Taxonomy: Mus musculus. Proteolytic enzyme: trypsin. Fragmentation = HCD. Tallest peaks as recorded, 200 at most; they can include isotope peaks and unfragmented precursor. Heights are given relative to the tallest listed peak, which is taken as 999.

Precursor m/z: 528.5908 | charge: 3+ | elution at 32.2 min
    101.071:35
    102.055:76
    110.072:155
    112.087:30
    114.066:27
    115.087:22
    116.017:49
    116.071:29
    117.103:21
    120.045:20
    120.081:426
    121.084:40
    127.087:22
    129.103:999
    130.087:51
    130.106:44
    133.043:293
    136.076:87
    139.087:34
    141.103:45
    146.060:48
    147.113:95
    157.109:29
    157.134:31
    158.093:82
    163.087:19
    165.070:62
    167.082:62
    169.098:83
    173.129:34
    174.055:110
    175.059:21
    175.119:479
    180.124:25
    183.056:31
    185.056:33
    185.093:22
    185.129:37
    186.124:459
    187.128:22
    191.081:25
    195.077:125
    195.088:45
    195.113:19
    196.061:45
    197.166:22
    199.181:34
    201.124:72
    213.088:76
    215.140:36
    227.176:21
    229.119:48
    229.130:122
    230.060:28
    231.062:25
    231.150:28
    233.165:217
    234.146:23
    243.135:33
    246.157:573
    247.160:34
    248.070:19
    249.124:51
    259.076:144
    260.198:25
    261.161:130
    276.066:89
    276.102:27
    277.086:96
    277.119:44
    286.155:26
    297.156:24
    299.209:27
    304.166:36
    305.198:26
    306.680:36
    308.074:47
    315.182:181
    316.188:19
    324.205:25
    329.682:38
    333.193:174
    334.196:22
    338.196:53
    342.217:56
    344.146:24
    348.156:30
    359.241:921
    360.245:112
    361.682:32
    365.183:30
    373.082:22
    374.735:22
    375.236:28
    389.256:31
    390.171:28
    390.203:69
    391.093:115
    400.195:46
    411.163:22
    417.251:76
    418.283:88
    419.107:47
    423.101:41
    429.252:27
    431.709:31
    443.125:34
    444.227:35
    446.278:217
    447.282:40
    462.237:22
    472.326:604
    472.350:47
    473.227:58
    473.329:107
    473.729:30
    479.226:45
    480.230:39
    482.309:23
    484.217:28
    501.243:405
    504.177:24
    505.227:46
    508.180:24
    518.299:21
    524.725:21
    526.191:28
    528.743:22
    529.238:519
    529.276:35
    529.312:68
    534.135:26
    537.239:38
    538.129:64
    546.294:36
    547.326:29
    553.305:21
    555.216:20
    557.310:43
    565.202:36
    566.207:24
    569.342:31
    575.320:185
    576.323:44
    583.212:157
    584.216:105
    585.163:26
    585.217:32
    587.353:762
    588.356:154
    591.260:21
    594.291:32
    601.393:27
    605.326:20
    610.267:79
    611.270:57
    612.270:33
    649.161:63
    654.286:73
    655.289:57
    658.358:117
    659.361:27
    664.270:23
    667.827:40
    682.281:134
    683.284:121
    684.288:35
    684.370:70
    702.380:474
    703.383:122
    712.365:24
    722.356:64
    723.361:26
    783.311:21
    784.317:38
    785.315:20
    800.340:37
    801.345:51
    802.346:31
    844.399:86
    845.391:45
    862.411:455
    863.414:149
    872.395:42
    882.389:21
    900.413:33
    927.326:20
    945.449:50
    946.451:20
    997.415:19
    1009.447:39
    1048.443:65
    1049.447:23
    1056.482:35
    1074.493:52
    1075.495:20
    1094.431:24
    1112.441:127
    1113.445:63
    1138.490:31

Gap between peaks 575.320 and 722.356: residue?
Gap 147.036: methionine (M) with oxidation, residue mass 147.035.

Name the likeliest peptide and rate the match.
  GKFLEM(+15.99)C(+57.02)DDLLAR: 99%

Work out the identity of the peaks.
102.06 imm(E), 112.09 imm(R-NH3), 120.08 imm(F), 121.08 imm(F) isotope, 133.04 imm(C(cam)), 157.11 y_1-H2O, 157.13 int LA-CO, 158.09 y_1-NH3, 169.10 b_2-NH3, 175.12 y_1, 180.12 y_3^2+, 185.13 int LA, 186.12 b_2, 187.13 b_2 isotope, 199.18 int LL-CO, 201.12 int DL-CO, 215.14 int LE-CO, 227.18 int LL, 229.12 int DL, 229.13 y_2-NH3, 231.06 int DD, 233.17 int FL-CO, 243.14 int LE, 246.16 y_2, 247.16 y_2 isotope, 248.07 int C(+57.02)D-CO, 259.08 int EM(+15.99)-H2O, 261.16 int FL, 276.07 int C(+57.02)D, 277.09 int EM(+15.99), 305.20 a_3, 308.07 int M(+15.99)C(+57.02), 315.18 b_3-H2O, 316.19 b_3-H2O isotope, 333.19 b_3, 334.20 b_3 isotope, 342.22 y_3-NH3, 344.15 int DDL, 359.24 y_3, 360.25 y_3 isotope, 361.68 b_6^2+, 389.26 int KFL, 390.17 int LEM(+15.99), 390.20 int FLE, 391.09 int C(+57.02)DD, 418.28 a_4, 423.10 int M(+15.99)C(+57.02)D, 429.25 b_4-NH3, 431.71 y_7^2+, 446.28 b_4, 447.28 b_4 isotope, 472.33 y_4, 473.23 y_8-CH4SO^2+, 473.33 y_4 isotope, 473.73 y_8-CH4SO^2+ isotope, 504.18 int C(+57.02)DDL, 505.23 y_8^2+, 518.30 int KFLE, 537.24 int FLEM(+15.99), 538.13 int M(+15.99)C(+57.02)DD, 547.33 a_5, 557.31 b_5-H2O, 569.34 y_5-H2O, 575.32 b_5, 576.32 b_5 isotope, 587.35 y_5, 588.36 y_5 isotope, 658.36 b_6-CH4SO, 659.36 b_6-CH4SO isotope, 684.37 y_6-H2O, 702.38 y_6, 703.38 y_6 isotope, 722.36 b_6, 723.36 b_6 isotope, 844.40 y_7-H2O, 845.39 y_7-NH3, 862.41 y_7, 863.41 y_7 isotope, 882.39 b_7, 945.45 y_8-CH4SO, 946.45 y_8-CH4SO isotope, 997.42 b_8, 1009.45 y_8, 1048.44 b_9-CH4SO, 1049.45 b_9-CH4SO isotope, 1074.49 y_9-CH4SO, 1075.50 y_9-CH4SO isotope, 1094.43 b_9-H2O, 1112.44 b_9, 1113.45 b_9 isotope, 1138.49 y_9